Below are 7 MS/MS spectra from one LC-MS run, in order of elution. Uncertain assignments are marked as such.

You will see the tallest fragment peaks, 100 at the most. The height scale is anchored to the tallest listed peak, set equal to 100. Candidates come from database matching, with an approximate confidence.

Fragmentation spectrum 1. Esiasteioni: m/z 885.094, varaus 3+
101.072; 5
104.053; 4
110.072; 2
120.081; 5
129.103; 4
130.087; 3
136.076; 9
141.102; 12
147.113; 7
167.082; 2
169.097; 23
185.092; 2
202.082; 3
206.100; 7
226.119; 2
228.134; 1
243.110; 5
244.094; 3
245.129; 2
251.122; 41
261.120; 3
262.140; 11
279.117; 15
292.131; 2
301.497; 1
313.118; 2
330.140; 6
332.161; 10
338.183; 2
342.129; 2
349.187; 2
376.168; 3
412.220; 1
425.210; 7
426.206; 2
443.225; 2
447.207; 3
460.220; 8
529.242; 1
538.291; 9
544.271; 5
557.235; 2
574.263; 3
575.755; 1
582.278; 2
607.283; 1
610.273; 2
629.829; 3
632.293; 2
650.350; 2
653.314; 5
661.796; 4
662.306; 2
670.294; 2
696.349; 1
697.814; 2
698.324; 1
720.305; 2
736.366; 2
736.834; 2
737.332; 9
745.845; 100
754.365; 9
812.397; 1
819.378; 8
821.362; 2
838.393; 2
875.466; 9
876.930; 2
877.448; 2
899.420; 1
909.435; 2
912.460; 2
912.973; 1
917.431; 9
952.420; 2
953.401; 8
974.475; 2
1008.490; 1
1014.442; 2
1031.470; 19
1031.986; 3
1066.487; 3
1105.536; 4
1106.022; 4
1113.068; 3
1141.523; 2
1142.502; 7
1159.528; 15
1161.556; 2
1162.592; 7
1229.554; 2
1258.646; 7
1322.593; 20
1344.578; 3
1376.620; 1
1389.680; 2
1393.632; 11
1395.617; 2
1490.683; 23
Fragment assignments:
* 147.113 = y1 +K
* 650.350 = y6
* 875.466 = y8 +PQ
* 1258.646 = y12
* 629.829 = y12^2
* 1389.680 = y13 +M
* 877.448 = y17^2
* 974.475 = y19^2 +GH
* 1031.986 = y20^2 +N(+0.98)
* 1105.536 = y21^2 +F
* 202.082 = b2 +SN
* 330.140 = b3 +Q
* 443.225 = b4 +L
* 575.755 = b11^2
* 632.293 = b12^2 +L
* 697.814 = b13^2 +M
* 129.103 = y1-H2O
* 130.087 = y1-NH3
* 313.118 = b3-NH3
* 425.210 = b4-H2O
* 426.206 = b4-NH3
* 1376.620 = b13-H2O
* 737.332 = b14-H2O^2
* 1066.487 = b20-H2O^2
* 1159.528 = b22-H2O^2
* 101.072 = Q immonium
* 104.053 = M immonium
* 110.072 = H immonium
* 120.081 = F immonium
Peptide call: SNQLFN(+0.98)GHGGHLMPSAQPQFGELGK picked at isotope +1 - leaning, 80%

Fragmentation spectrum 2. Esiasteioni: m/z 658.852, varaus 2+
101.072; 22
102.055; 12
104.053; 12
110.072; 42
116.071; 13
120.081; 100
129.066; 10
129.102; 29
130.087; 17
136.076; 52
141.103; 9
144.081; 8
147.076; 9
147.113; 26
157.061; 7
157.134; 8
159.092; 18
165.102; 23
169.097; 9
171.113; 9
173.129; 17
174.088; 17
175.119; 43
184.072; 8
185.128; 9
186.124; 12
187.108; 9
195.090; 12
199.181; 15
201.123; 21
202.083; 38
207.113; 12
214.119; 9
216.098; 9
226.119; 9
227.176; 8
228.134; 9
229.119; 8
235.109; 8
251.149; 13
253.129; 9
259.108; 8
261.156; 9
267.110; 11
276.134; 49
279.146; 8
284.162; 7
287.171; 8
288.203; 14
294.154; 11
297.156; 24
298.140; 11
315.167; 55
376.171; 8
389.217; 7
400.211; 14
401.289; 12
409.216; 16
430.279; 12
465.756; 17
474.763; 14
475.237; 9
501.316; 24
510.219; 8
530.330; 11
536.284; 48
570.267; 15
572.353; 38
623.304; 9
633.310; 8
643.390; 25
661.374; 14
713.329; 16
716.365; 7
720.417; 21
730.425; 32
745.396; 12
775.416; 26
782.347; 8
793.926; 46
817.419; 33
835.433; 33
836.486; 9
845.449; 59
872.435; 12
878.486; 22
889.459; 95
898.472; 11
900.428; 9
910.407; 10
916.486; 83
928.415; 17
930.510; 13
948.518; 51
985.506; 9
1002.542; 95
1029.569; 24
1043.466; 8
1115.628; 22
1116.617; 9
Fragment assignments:
* 175.119 = y1 +R
* 288.203 = y2 +I
* 401.289 = y3 +L
* 530.330 = y4 +E
* 661.374 = y5 +M
* 775.416 = y6 +N
* 889.459 = y7 +N
* 1002.542 = y8 +L
* 1115.628 = y9 +L
* 202.083 = b2 +NS
* 315.167 = b3 +L
* 872.435 = y7-NH3
* 184.072 = b2-H2O
* 297.156 = b3-H2O
* 298.140 = b3-NH3
* 174.088 = a2
* 287.171 = a3
* 102.055 = E immonium
* 104.053 = M immonium
Peptide call: NSLLNNMELIR - confident, 99%
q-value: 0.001
Stretches of unproven order: N1-S2

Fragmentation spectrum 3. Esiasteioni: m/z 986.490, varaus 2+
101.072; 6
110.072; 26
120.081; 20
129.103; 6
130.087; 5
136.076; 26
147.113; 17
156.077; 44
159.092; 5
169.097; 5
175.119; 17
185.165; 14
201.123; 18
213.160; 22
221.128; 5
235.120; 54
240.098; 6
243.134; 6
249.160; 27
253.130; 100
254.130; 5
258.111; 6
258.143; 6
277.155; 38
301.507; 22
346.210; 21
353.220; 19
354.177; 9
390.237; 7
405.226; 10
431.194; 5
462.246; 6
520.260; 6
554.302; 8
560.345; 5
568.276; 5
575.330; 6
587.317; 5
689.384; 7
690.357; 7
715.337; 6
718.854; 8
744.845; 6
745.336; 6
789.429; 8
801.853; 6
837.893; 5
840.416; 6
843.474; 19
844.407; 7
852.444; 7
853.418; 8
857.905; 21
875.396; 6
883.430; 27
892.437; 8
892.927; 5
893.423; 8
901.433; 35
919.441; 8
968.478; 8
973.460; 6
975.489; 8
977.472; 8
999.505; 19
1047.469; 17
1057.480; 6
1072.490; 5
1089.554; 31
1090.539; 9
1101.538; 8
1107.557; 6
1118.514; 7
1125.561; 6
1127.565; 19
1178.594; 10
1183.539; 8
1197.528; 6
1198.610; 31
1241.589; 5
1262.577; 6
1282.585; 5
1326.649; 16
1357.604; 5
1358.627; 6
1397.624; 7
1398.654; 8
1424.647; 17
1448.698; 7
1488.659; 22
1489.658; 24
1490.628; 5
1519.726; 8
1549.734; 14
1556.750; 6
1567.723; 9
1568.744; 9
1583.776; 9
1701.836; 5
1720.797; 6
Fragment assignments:
* 156.077 = y1 +H
* 253.130 = y2 +P
* 354.177 = y3 +T
* 568.276 = y5 +DV
* 715.337 = y6 +F
* 883.430 = y8 +PA
* 1183.539 = y10 +WN
* 1397.624 = y12 +DV
* 1567.723 = y14 +GI
* 901.433 = y16^2 +PH
* 405.226 = b4
* 462.246 = b5 +G
* 575.330 = b6 +I
* 690.357 = b7 +D
* 789.429 = b8 +V
* 975.489 = b9 +W
* 1089.554 = b10 +N
* 1519.726 = b14
* 235.120 = y2-H2O
* 1549.734 = y14-H2O
* 844.407 = y15-NH3^2
* 892.437 = y16-H2O^2
* 892.927 = y16-NH3^2
* 1701.836 = b16-H2O
* 977.472 = precursor-H2O^2
* 431.194 = internal PAFD
* 110.072 = H immonium
* 120.081 = F immonium
* 159.092 = W immonium
* 893.423 = y16-NH3^2+i
Peptide call: VAPHGIDVWNPAFDVTPH - confident, 99%
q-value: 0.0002
Stretches of unproven order: V1-A2, P3-H4, P11-A12

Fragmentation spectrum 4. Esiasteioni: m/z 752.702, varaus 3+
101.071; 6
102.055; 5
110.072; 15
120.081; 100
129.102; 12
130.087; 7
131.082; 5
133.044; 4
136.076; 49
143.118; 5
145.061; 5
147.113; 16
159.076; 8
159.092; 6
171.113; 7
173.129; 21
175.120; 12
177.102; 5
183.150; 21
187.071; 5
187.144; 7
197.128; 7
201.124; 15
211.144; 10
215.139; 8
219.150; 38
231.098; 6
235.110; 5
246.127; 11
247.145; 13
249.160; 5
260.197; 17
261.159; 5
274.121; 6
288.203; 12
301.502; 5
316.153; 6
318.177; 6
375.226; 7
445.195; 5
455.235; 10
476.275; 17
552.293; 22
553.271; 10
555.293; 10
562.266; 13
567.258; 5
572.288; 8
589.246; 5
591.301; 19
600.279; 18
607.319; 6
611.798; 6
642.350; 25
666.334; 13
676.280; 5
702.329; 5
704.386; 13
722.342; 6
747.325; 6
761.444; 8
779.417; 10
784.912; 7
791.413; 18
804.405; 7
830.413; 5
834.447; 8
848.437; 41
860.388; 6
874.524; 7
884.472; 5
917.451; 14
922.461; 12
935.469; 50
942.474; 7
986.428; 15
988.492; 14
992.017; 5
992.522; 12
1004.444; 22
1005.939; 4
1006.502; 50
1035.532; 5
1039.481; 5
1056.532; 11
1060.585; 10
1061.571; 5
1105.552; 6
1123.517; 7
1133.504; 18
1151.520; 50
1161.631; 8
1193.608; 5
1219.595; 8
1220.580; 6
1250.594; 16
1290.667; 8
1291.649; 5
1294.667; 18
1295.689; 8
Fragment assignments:
* 147.113 = y1 +K
* 260.197 = y2 +I
* 375.226 = y3 +D
* 476.275 = y4 +T
* 591.301 = y5 +D
* 704.386 = y6 +L
* 791.413 = y7 +S
* 848.437 = y8 +G
* 935.469 = y9 +S
* 1006.502 = y10 +A
* 1105.552 = y11 +V
* 201.124 = b2 +SL
* 316.153 = b3 +D
* 600.279 = b5 +FH
* 860.388 = b7 +PY
* 1004.444 = b9 +GS
* 1151.520 = b10 +F
* 1250.594 = b11 +V
* 129.102 = y1-H2O
* 130.087 = y1-NH3
* 830.413 = y8-H2O
* 917.451 = y9-H2O
* 988.492 = y10-H2O
* 986.428 = b9-H2O
* 1133.504 = b10-H2O
* 567.258 = b10-H2O^2
* 173.129 = a2
* 572.288 = a5
* 1123.517 = a10
* 131.082 = internal AS-CO
* 143.118 = internal VA-CO
* 145.061 = internal GS
* 159.076 = internal AS
* 171.113 = internal VA
* 219.150 = internal FV-CO
* 235.110 = internal SF
* 247.145 = internal FV
* 445.195 = internal LDTD
* 110.072 = H immonium
* 120.081 = F immonium
* 136.076 = Y immonium
Peptide call: SLDFHPYGSFVASGSLDTDIK - confident, 99%
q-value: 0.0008
Stretches of unproven order: S1-L2, F4-H5, P6-Y7, G8-S9

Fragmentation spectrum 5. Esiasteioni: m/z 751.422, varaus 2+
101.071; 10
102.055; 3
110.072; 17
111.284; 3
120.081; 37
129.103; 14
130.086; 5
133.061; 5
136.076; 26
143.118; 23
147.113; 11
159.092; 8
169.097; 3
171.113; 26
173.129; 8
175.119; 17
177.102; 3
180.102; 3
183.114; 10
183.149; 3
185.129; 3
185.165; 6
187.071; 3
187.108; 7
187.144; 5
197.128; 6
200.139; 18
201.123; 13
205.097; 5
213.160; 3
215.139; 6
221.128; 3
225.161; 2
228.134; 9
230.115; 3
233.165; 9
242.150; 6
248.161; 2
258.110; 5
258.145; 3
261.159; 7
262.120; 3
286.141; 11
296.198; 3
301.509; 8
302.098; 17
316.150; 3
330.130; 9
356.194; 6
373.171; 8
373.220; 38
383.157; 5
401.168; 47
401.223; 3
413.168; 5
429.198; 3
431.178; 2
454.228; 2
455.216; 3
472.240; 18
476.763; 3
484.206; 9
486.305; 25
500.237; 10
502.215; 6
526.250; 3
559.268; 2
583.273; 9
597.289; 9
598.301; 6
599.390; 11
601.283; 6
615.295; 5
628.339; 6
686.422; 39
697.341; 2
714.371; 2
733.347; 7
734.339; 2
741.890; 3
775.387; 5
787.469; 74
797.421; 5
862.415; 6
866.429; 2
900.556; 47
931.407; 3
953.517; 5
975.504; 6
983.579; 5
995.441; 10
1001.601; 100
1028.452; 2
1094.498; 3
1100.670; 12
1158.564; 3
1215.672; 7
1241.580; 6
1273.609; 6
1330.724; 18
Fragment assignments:
* 175.119 = y1 +R
* 373.220 = y3 +PT
* 486.305 = y4 +L
* 599.390 = y5 +I
* 686.422 = y6 +S
* 787.469 = y7 +T
* 900.556 = y8 +L
* 1001.601 = y9 +T
* 1100.670 = y10 +V
* 1330.724 = y12 +DD
* 171.113 = b2 +VA
* 286.141 = b3 +D
* 401.168 = b4 +D
* 500.237 = b5 +V
* 601.283 = b6 +T
* 714.371 = b7 +L
* 356.194 = y3-NH3
* 383.157 = b4-H2O
* 583.273 = b6-H2O
* 143.118 = a2
* 258.145 = a3
* 373.171 = a4
* 472.240 = a5
* 173.129 = internal VT-CO
* 183.114 = internal VT-H2O
* 187.071 = internal AD
* 187.144 = internal TL-CO
* 197.128 = internal TL-H2O
* 201.123 = internal VT
* 215.139 = internal TL
* 302.098 = internal ADD
* 316.150 = internal DVT
* 330.130 = internal DDV
* 431.178 = internal DDVT
Peptide call: VADDVTLTSILPTR picked at isotope +1 - confident, 99%
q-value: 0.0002
Stretches of unproven order: V1-A2, P12-T13

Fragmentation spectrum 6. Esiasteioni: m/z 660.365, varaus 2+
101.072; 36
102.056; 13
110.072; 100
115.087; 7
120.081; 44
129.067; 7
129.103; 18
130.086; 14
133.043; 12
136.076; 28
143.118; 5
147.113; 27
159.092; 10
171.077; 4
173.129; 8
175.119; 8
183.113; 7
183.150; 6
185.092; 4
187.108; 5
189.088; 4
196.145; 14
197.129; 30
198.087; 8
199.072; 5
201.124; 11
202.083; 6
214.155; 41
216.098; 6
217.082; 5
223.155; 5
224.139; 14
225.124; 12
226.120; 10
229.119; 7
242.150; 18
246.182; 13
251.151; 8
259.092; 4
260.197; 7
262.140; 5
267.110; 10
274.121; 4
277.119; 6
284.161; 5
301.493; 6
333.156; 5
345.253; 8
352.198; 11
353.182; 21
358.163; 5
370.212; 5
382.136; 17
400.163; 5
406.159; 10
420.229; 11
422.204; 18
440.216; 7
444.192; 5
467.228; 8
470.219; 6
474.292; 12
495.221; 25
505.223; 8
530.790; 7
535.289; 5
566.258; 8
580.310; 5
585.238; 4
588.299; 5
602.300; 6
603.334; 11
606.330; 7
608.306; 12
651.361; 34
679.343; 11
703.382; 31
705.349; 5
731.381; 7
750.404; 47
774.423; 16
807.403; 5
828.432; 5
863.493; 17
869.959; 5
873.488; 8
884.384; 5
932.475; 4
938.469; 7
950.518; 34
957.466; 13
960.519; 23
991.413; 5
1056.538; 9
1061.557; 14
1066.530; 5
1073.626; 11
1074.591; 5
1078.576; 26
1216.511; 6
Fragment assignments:
* 147.113 = y1 +K
* 246.182 = y2 +V
* 345.253 = y3 +V
* 474.292 = y4 +E
* 603.334 = y5 +E
* 750.404 = y6 +F
* 863.493 = y7 +I
* 950.518 = y8 +S
* 1078.576 = y9 +Q
* 242.150 = b2 +QL
* 370.212 = b3 +Q
* 129.103 = y1-H2O
* 130.086 = y1-NH3
* 1061.557 = y9-NH3
* 530.790 = y9-H2O^2
* 224.139 = b2-H2O
* 225.124 = b2-NH3
* 352.198 = b3-H2O
* 353.182 = b3-NH3
* 440.216 = b4-NH3
* 828.432 = b7-H2O
* 957.466 = b8-H2O
* 1056.538 = b9-H2O
* 101.072 = a1
* 214.155 = a2
* 651.361 = precursor-H2O^2
* 173.129 = internal SI-CO
* 183.113 = internal SI-H2O
* 198.087 = internal QS-H2O
* 201.124 = internal SI
* 216.098 = internal QS
* 229.119 = internal EV
* 259.092 = internal EE
* 277.119 = internal FE
* 358.163 = internal EEV
* 406.159 = internal FEE
* 102.056 = E immonium
* 120.081 = F immonium
Peptide call: QLQSIFEEVVK - confident, 99%
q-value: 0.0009
Stretches of unproven order: Q1-L2

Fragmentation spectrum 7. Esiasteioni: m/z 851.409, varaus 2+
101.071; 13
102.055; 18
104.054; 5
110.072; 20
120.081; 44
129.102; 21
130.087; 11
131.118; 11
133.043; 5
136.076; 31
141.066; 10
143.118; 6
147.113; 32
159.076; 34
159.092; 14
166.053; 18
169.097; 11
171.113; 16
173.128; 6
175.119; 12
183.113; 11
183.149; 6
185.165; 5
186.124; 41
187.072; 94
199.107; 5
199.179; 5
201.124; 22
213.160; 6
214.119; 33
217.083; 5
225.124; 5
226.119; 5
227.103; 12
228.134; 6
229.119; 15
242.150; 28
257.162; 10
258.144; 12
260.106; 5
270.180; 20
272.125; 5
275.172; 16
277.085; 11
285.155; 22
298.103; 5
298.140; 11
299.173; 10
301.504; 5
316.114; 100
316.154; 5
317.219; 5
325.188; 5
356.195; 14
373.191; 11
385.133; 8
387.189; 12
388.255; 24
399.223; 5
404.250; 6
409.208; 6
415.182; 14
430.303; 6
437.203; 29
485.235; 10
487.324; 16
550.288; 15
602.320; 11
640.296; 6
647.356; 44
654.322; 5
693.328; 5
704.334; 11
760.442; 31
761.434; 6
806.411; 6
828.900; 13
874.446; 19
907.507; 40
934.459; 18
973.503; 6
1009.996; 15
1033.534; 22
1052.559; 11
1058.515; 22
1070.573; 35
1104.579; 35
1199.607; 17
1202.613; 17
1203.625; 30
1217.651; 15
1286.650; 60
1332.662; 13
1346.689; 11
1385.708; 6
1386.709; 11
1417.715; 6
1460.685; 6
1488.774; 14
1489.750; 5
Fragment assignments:
* 147.113 = y1 +K
* 275.172 = y2 +Q
* 388.255 = y3 +L
* 487.324 = y4 +V
* 647.356 = y5 +C(+57.02)
* 760.442 = y6 +I
* 907.507 = y7 +F
* 1070.573 = y8 +Y
* 1199.607 = y9 +E
* 1286.650 = y10 +S
* 1385.708 = y11 +V
* 187.072 = b2 +GE
* 316.114 = b3 +E
* 415.182 = b4 +V
* 129.102 = y1-H2O
* 130.087 = y1-NH3
* 257.162 = y2-H2O
* 258.144 = y2-NH3
* 298.103 = b3-H2O
* 159.076 = a2
* 387.189 = a4
* 185.165 = internal VL-CO
* 201.124 = internal EV-CO
* 213.160 = internal VL
* 217.083 = internal SE
* 229.119 = internal EV
* 242.150 = internal LQ
* 260.106 = internal C(+57.02)V
* 373.191 = internal IC(+57.02)V
* 101.071 = Q immonium
* 102.055 = E immonium
* 120.081 = F immonium
* 133.043 = C(cam) immonium
* 136.076 = Y immonium
* 1386.709 = y11+i
Peptide call: GEEVSEYFIC(+57.02)VLQK picked at isotope +1 - fairly confident, 90%
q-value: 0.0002
Stretches of unproven order: G1-E2

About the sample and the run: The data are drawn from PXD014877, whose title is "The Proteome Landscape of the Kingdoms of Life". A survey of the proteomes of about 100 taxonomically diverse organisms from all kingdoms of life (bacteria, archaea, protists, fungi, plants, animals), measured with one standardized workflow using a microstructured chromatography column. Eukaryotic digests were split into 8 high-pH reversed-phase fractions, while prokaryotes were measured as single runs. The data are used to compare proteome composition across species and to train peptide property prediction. Experimental condition: organism: Gallus gallus; fraction: high-pH fraction 7. The sample was digested using trypsin. Instrument = Q Exactive; fragmentation = HCD.